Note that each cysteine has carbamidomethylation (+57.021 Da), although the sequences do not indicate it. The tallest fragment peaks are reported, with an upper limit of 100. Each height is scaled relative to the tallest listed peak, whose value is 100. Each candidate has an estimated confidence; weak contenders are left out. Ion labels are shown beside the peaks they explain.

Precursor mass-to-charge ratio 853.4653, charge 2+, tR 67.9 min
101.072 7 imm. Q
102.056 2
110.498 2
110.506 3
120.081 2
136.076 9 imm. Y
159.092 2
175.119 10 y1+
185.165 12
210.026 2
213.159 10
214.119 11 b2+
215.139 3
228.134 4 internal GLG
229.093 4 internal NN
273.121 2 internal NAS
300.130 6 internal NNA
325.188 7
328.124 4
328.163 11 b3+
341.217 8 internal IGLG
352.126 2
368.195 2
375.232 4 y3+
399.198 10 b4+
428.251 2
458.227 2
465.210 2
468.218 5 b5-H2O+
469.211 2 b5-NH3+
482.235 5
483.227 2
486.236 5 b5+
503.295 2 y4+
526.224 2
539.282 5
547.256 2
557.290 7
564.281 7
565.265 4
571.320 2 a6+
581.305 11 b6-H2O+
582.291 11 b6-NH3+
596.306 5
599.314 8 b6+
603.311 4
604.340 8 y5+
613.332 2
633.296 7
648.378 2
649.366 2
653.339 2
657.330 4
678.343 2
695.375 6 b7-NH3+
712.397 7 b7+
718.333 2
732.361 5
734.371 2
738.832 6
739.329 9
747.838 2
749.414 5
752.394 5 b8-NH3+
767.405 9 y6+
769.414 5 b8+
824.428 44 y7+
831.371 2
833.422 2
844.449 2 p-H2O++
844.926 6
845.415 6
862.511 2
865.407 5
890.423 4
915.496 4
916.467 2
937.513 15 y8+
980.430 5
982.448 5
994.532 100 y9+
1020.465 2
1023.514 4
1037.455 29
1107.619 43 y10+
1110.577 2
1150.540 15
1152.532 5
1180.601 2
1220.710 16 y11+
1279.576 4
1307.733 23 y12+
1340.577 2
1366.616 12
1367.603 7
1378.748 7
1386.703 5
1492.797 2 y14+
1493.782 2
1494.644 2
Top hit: VNNASLIGLGYTQSLR (firm, 99%)
Mods: none; Elemental formula: C74H124N22O24; Share of listed intensity explained: 58%; Backbone bonds with an ion: 13 of 15; From protein: Non-selective voltage-gated ion channel VDAC3 (Vdac3, Q9R1Z0); Protein positions: 237-252; Neutral mass: 1704.916 Da

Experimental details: The sample was prepared from Rattus norvegicus. Sample conditions: strain: Sprague-Dawley; material: primary hippocampal neurons; extract: streptavidin pull-down of biotinylated proteins. Proteins were proteolysed with trypsin. Fragmentation = HCD.